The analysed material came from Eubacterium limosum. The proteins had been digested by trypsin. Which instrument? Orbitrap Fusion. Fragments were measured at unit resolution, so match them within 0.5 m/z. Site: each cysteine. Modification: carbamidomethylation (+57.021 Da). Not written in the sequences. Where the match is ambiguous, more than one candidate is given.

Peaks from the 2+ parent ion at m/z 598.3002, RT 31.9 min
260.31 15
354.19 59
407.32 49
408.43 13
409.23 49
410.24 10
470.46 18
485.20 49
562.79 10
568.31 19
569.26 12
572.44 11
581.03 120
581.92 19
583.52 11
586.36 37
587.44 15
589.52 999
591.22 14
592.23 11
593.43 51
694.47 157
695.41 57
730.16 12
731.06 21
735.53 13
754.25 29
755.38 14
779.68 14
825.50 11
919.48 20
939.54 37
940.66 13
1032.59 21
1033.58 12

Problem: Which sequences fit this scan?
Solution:
#1 QQNMTWFLK (0.99)

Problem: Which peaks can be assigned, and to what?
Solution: 354.19 b_3-NH3, 407.32 y_3, 408.43 y_3 iso1, 485.20 b_4-NH3, 586.36 b_5-NH3, 587.44 b_5-NH3 iso1, 589.52 prec-H2O++, 593.43 y_4, 694.47 y_5, 695.41 y_5 iso1, 919.48 b_7-NH3, 939.54 y_7, 940.66 y_7 iso1, 1032.59 b_8-NH3, 1033.58 b_8-NH3 iso1

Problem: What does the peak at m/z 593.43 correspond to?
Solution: The annotation at m/z 593.43 is y_4, which stands for the last 4 residues (WFLK), charge 1+.

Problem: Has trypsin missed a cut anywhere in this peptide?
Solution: No site was missed.

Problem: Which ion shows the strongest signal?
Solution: The annotation at m/z 589.52 is prec-H2O++, which stands for the whole peptide after loss of water.

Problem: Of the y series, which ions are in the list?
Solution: y3, y4, y5 and y7.